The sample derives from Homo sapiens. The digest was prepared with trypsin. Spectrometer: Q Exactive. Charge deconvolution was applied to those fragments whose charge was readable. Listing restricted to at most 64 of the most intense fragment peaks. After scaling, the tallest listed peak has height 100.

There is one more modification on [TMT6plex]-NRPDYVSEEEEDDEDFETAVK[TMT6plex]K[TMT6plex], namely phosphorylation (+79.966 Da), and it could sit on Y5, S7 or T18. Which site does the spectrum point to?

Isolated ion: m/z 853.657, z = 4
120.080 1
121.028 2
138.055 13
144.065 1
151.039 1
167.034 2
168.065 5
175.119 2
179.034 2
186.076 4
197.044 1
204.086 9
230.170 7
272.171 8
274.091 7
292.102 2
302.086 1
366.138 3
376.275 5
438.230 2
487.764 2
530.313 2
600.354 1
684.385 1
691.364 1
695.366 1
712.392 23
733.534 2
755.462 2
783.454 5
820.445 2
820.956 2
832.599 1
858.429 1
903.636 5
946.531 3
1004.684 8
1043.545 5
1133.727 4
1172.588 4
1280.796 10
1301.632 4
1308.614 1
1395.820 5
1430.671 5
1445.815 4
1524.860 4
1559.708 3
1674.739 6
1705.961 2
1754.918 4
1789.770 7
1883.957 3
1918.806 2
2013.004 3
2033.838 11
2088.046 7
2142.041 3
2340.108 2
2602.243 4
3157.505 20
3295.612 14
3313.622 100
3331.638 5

It is on S7, making the peptide [TMT6plex]-NRPDYVS[Phospho]EEEEDDEDFETAVK[TMT6plex]K[TMT6plex]. ion(s): b5++ at 438.230 and b6++ at 487.764 | fits: S7 | does not fit: Y5. A modification at S7 accounts for y5 at 1004.684, y7 at 1280.796 and y8 at 1395.820, whereas one at T18 does not.

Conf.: confident
Peaks accounted for: 120.080 [Imm-F] | 230.170 [tag ion] | 376.275 [y1] | 438.230 [b5++] | 487.764 [b6++] | 695.366 [b4-NH3] | 712.392 [b4] | 733.534 [y2] | 820.445 [y10++] | 832.599 [y3] | 858.429 [b5-NH3] | 903.636 [y4] | 1004.684 [y5] | 1043.545 [b7-H3PO4] | 1133.727 [y6] | 1172.588 [b8-H3PO4] | 1280.796 [y7] | 1301.632 [b9-H3PO4] | 1395.820 [y8] | 1430.671 [b10-H3PO4] | 1524.860 [y9] | 1559.708 [b11-H3PO4] | 1674.739 [b12-H3PO4] | 1754.918 [y11] | 1789.770 [b13-H3PO4] | 1883.957 [y12] | 1918.806 [b14-H3PO4] | 2013.004 [y13] | 2033.838 [b15-H3PO4] | 2142.041 [y14] | 2340.108 [y16-H3PO4] | 2602.243 [y18-H3PO4]